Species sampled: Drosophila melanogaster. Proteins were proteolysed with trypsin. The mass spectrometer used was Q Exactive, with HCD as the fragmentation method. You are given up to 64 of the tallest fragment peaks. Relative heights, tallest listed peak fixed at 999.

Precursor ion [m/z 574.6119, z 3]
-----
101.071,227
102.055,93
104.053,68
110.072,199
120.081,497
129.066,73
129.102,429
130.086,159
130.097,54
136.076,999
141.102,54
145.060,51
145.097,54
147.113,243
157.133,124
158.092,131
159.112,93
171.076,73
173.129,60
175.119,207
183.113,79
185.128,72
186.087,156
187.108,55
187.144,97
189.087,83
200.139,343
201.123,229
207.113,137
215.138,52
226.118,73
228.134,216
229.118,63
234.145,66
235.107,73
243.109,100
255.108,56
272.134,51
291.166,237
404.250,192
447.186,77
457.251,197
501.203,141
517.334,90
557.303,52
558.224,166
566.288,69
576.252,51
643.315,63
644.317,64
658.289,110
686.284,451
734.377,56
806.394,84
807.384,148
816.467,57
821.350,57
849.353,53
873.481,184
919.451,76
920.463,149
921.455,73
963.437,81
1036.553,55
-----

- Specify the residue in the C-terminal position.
  K, lysine.

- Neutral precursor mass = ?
  That works out to 1720.814 Da: (m/z − 1.00728) × 3.

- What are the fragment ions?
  [(147.113, "y1 +K"), (234.145, "y2 +S"), (291.166, "y3 +G"), (404.250, "y4 +L"), (517.334, "y5 +L"), (816.467, "y8 +GNQ"), (873.481, "y9 +G"), (1036.553, "y10 +Y"), (272.134, "b2 +DR"), (501.203, "b4 +ND"), (558.224, "b5 +G"), (686.284, "b6 +Q"), (849.353, "b7 +Y"), (129.102, "y1-H2O"), (130.086, "y1-NH3"), (255.108, "b2-NH3"), (658.289, "a6"), (821.350, "a7"), (101.071, "imm(Q)"), (136.076, "imm(Y)")]

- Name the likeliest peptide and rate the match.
  1. DRNDGQYGGNQLLGSK, probability 99%

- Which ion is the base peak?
  The ion imm(Y) gives the peak at m/z 136.076; it corresponds to the immonium ion of tyrosine.

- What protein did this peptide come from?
  Eukaryotic translation initiation factor 4 gamma 2 (dNAT1, Q5KTT4), residues 930 to 945; number of other genes with the same peptide: 2.

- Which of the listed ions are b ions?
  b2, b4, b5, b6 and b7.